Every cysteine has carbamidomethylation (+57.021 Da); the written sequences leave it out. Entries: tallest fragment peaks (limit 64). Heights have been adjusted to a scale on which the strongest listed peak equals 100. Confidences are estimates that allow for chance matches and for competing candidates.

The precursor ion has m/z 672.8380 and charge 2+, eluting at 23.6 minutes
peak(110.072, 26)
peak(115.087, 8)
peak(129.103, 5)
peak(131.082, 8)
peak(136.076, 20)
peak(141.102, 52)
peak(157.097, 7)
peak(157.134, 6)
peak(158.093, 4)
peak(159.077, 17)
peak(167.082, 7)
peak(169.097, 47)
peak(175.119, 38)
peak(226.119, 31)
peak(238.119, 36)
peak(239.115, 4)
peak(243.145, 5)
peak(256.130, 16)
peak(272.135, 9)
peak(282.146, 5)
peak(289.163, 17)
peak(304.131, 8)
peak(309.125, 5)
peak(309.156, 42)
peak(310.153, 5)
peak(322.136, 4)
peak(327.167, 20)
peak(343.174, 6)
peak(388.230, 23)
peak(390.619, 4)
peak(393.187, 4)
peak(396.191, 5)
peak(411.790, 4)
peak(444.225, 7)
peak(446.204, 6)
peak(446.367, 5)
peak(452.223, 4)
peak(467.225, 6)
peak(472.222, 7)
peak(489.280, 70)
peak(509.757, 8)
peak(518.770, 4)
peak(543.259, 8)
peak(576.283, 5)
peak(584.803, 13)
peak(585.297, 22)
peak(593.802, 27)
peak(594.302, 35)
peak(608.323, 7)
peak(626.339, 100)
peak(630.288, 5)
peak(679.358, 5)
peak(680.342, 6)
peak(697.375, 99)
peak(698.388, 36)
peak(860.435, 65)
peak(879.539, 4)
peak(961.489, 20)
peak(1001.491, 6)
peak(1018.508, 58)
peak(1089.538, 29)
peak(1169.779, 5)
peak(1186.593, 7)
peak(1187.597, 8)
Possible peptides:
  ASPAGTYAHTVNR, probability 99%
PTMs: none
Monoisotopic mass: 1343.6582 Da
Share of listed intensity explained: 85%
Measured neutral mass: 1343.661 Da
Assigned peaks: y1 = 175.119 | y2 = 289.163 | y3 = 388.230 | y4 = 489.280 | y5 = 626.339 | y6 = 697.375 | y7 = 860.435 | y8 = 961.489 | y9 = 1018.508 | y9^2+ = 509.757 | y10 = 1089.538 | y11 = 1186.593 | y11^2+ = 593.802 | b2 = 159.077 | b3 = 256.130 | b4 = 327.167 | y1-NH3 = 158.093 | y2-NH3 = 272.135 | y5-H2O = 608.323 | y6-H2O = 679.358 | y6-NH3 = 680.342 | y9-NH3 = 1001.491 | y11-H2O^2+ = 584.803 | y11-NH3^2+ = 585.297 | b3-H2O = 238.119 | b4-H2O = 309.156 | b6-H2O = 467.225 | b7-H2O = 630.288 | a2 = 131.082 | int PA-CO = 141.102 | int PA = 169.097 | int PAG = 226.119 | int HT = 239.115 | int AHT = 310.153 | int HTVN = 452.223 | imm. H = 110.072 | imm. Y = 136.076 | y11^2+ M+1 = 594.302 | y11 M+1 = 1187.597

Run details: The origin of the sample is Homo sapiens. Fragmentation used: HCD.